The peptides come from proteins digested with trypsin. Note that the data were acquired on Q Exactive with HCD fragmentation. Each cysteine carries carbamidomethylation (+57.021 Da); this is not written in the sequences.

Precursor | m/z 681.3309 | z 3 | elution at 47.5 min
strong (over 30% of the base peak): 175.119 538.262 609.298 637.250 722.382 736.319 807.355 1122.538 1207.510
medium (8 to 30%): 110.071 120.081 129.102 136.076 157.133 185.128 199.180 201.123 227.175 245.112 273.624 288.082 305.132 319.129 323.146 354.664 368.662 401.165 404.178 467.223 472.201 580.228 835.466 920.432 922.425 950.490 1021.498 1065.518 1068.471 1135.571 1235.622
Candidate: HANPCGVAIGDDILAAYER
ID confidence: firm
Mass error: +1.1 ppm
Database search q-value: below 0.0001
Order not shown by the fragments: H1-N3, P4-C5, Y17-E18
What each peak is:
mz,ion
110.07,imm. H
136.08,imm. Y
157.13,int(AI-CO)
175.12,y1
185.13,int(AI)
199.18,int(IL-CO)
227.18,int(IL)
288.08,int(GDD)
305.13,b3-H2O
319.13,b6++
323.15,b3
368.66,b7++
401.17,int(IGDD)
404.18,b8++
467.22,y3
538.26,y4
580.23,b5
609.30,y5
637.25,b6
722.38,y6
736.32,b7
807.36,b8
835.47,y7
920.43,b9
950.49,y8
1065.52,y9
1122.54,y10
1207.51,b12
1235.62,y11